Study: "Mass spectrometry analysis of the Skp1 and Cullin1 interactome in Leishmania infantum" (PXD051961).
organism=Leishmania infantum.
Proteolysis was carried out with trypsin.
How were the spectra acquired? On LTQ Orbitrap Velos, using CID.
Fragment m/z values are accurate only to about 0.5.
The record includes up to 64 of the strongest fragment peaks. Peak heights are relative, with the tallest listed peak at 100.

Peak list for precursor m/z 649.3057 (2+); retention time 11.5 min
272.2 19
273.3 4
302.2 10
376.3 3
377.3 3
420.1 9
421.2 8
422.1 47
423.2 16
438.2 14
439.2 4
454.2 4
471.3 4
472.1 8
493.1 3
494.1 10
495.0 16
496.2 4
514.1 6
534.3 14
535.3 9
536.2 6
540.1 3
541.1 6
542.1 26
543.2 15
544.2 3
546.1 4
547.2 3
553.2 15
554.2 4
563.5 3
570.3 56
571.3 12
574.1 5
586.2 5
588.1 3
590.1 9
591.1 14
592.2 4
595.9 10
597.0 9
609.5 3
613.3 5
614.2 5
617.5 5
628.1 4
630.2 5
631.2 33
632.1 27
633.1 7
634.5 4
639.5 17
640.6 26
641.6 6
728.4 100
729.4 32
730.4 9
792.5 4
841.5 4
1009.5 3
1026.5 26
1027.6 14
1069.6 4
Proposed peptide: VENNIPEDDPR
Estimated confidence: 98%
Other possibilities: none close
Mods: none
Molecular formula: C53H84N16O22
Mass error: +1.7 ppm
Bond coverage: 5 of 10
From protein: H(+)-exporting diphosphatase (LINF_310018700, A0A6L0XKI6)
Residues: 303-313
Assigned peaks:
- y2, 272.2
- y5, 631.2
- y6, 728.4
- y7, 841.5
- y9, 1069.6
- b5, 570.3
- b9, 1026.5
- y5-H2O, 613.3
- y5-NH3, 614.2
- b5-NH3, 553.2
- precursor-H2O 2+, 640.6
- b5-NH3 isotope, 554.2
- b5 isotope, 571.3
- y6 isotope, 729.4
- b9 isotope, 1027.6